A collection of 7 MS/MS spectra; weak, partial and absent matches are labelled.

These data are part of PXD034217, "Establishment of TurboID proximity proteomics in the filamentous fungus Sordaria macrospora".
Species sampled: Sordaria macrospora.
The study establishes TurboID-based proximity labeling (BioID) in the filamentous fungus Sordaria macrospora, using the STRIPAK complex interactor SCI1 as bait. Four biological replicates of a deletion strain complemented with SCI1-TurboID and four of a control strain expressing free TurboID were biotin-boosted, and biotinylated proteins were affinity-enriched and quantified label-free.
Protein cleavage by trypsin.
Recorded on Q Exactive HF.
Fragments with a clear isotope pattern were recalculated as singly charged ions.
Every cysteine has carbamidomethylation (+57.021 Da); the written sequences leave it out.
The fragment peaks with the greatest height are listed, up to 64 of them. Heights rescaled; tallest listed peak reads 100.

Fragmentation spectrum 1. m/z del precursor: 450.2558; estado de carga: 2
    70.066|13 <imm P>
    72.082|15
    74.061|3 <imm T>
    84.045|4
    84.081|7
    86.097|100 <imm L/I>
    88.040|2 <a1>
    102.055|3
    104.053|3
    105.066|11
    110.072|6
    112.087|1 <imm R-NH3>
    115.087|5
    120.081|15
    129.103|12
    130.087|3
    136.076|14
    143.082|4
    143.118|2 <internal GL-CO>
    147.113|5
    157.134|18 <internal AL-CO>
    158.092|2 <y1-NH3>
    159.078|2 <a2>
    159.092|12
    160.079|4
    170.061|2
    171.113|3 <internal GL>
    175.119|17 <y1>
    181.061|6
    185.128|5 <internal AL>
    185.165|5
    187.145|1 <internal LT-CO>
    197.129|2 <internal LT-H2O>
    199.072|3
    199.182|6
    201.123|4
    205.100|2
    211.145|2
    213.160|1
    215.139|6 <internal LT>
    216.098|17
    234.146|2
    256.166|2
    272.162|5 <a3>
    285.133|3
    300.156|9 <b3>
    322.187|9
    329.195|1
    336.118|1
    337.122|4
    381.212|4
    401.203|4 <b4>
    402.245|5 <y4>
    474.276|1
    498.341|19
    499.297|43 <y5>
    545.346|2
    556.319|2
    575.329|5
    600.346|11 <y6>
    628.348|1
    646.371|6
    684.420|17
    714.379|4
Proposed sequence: [Formyl]-SALTPGGLR
Posterior probability: 40%
Alternatives: S[Formyl]ALTPGGLR [10%]

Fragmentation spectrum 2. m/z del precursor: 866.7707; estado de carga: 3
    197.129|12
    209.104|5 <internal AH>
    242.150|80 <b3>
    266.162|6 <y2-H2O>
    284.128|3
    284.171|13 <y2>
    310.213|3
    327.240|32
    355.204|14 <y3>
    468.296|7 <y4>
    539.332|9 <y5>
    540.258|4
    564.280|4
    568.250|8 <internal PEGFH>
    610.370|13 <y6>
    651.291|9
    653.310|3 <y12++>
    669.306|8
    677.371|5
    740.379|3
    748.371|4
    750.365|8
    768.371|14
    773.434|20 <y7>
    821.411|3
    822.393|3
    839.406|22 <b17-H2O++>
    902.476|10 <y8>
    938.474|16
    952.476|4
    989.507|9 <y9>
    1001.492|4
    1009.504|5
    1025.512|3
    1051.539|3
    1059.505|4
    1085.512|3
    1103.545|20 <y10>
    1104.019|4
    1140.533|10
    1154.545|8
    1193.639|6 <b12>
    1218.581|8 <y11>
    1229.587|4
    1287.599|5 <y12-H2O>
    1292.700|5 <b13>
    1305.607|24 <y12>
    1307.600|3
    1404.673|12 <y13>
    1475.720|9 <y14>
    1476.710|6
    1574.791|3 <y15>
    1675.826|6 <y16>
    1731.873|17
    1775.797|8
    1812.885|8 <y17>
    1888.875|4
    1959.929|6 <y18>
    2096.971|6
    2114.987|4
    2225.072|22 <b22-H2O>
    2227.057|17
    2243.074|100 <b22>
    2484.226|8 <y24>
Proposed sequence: LGALPEGFHTVAVSDNSEYAAIAHK isolated at M+1
Posterior probability: 99%
Alternatives: none in contention
Formula: C116H177N31O37 | Backbone bonds with an ion: 19 of 24 | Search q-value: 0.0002 | Residues whose order the peaks leave open: G2-A3, L4-G7, H24-K25

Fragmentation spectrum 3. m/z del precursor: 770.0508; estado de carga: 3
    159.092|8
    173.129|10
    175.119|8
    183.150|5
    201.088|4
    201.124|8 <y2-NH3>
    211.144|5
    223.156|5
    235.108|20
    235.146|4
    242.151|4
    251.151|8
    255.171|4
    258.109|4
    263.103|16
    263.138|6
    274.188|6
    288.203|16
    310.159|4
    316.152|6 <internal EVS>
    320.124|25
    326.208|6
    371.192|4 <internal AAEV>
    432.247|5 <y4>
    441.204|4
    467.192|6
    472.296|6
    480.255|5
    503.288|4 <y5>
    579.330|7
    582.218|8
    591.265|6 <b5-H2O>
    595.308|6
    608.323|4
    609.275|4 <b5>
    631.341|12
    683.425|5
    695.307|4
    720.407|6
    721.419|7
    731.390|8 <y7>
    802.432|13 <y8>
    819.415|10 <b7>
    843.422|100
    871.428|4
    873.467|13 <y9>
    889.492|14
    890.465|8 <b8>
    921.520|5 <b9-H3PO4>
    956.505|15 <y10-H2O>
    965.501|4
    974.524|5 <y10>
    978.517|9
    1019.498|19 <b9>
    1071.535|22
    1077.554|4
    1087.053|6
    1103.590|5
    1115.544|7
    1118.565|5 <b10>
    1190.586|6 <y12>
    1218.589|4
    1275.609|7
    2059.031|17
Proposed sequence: RLS[Phospho]ATPIAEVSETAAEVADVAK
Posterior probability: 70%
Alternatives: RLSAT[Phospho]PIAEVSETAAEVADVAK [25%]

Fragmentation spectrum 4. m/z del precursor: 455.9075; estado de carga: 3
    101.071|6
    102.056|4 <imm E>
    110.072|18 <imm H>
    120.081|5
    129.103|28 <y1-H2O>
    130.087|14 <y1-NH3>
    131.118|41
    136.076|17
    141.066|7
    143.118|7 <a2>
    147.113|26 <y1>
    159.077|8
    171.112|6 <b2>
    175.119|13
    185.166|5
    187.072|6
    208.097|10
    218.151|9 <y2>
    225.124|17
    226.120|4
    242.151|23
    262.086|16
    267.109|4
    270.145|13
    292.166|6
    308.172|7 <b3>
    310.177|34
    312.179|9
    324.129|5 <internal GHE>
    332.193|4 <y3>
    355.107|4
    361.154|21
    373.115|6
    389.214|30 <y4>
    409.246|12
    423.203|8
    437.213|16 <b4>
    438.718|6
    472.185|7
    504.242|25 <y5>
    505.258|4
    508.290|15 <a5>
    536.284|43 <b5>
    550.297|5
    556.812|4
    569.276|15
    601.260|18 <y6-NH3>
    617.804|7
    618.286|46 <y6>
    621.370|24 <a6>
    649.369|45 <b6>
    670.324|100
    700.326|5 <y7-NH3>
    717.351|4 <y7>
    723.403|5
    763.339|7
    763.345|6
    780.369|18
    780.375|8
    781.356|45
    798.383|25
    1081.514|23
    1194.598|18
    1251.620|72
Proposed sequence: LGHEVLVNN[Deamidated]GNAK
Posterior probability: 99%
Alternatives: none in contention
Formula: C58H96N18O20 | Backbone bonds with an ion: 11 of 12 | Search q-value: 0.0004 | Residues whose order the peaks leave open: L1-G2

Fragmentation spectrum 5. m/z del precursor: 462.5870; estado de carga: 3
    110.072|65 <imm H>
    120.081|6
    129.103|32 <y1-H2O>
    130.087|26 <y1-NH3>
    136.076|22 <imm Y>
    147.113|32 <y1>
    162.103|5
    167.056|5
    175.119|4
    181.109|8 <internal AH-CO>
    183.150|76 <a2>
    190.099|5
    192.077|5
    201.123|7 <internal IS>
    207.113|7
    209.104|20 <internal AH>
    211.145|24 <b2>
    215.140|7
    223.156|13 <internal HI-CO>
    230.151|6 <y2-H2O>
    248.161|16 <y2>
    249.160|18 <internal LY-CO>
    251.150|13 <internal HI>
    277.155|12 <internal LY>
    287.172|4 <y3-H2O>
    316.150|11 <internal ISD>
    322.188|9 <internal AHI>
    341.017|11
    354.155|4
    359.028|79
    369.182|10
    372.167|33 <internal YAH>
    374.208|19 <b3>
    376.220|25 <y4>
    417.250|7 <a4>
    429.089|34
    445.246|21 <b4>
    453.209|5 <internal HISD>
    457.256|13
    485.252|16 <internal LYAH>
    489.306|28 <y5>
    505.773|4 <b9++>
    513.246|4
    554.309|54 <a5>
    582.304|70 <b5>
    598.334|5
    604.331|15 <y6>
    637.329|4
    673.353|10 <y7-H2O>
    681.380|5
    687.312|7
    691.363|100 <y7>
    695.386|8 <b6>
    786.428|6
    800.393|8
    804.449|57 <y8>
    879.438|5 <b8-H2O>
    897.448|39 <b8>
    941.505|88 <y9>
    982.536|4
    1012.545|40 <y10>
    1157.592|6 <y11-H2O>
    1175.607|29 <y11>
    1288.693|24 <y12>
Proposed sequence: PLYAHISDLAGTK
Posterior probability: 99%
Alternatives: none in contention
Formula: C63H100N16O19 | Backbone bonds with an ion: 11 of 12 | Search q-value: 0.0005 | Residues whose order the peaks leave open: A10-G11

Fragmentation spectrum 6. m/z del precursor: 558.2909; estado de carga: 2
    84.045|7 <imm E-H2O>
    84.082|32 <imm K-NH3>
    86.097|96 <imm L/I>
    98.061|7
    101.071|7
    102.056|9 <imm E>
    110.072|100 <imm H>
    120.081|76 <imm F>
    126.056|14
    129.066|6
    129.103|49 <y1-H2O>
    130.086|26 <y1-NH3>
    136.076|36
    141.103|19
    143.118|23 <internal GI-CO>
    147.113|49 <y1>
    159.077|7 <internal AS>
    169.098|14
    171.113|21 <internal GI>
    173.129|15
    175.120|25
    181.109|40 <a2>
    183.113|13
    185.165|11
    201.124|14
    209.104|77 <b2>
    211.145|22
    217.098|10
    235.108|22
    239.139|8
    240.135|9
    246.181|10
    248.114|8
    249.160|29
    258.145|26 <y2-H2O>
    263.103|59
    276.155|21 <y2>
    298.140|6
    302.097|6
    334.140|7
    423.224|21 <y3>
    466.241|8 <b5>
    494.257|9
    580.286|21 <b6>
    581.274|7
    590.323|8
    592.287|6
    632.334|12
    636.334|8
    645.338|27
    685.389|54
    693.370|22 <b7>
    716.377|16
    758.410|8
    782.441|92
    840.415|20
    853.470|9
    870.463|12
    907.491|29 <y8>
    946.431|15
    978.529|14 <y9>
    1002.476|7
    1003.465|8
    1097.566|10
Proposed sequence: HASGINLFEK
Posterior probability: 90%
Alternatives: none in contention
Formula: C50H78N14O15 | Backbone bonds with an ion: 7 of 9 | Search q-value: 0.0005 | Residues whose order the peaks leave open: S3-I5

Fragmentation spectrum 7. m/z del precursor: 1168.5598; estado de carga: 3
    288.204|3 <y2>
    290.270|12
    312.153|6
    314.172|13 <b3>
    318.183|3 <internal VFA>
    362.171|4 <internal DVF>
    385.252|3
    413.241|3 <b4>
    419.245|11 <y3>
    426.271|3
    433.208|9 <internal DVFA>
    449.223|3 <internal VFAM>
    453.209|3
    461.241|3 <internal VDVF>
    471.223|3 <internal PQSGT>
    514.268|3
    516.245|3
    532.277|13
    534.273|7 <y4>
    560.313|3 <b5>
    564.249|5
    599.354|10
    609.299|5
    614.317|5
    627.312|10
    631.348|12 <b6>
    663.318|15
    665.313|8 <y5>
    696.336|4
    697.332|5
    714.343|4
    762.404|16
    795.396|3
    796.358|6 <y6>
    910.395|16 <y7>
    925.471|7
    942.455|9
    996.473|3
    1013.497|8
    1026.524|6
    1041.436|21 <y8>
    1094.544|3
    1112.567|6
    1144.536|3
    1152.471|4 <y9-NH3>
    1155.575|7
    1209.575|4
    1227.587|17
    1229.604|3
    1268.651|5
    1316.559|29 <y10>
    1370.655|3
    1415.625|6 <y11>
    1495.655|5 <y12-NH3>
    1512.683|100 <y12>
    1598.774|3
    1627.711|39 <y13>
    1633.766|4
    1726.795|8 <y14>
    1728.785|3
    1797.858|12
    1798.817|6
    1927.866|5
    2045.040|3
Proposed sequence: VVDVFAMPQSGTGVSVEAVDPVFQMNMMDMLR isolated at M+3
Posterior probability: 95%
Alternatives: none in contention
Formula: C151H242N38O47S5 | Backbone bonds with an ion: 16 of 31 | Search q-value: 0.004 | Residues whose order the peaks leave open: V1-D3, M7-A18, F23-Q24, L31-R32